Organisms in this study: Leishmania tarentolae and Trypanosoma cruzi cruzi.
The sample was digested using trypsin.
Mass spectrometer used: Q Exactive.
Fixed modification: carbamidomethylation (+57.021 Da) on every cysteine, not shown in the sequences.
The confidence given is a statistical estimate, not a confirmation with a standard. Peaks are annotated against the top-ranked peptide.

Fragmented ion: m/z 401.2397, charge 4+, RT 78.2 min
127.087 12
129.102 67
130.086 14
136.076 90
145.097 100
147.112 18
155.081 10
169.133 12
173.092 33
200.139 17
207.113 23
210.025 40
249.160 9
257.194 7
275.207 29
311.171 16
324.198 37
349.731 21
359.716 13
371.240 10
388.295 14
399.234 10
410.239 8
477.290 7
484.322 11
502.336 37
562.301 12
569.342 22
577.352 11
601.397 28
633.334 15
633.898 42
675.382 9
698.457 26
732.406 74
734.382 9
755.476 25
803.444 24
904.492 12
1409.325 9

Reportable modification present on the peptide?
No reportable modification.

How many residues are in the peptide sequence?
A total of 14 residues.

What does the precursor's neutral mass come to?
1600.930 Da, found by subtracting 1.00728 from the m/z and multiplying the difference by 4.

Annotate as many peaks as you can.
y1 147.112 | y2 275.207 | y3 388.295 | y4 502.336 | y5 601.397 | y6 698.457 | y6++ 349.731 | y7 755.476 | y10++ 577.352 | y11++ 633.898 | y12+++ 477.290 | b2 173.092 | b6 734.382 | b8 904.492 | y1-H2O 129.102 | y1-NH3 130.086 | y4-H2O 484.322 | b2-H2O 155.081 | a2 145.097 | internal PVN 311.171 | internal LRE 399.234 | internal YLRE 562.301 | imm(Y) 136.076

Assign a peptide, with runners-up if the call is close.
TAYLREIGPVNIKK [0.99]

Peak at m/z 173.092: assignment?
The peak at m/z 173.092 is assigned to b2, which represents the first 2 residues (TA), charge 1+.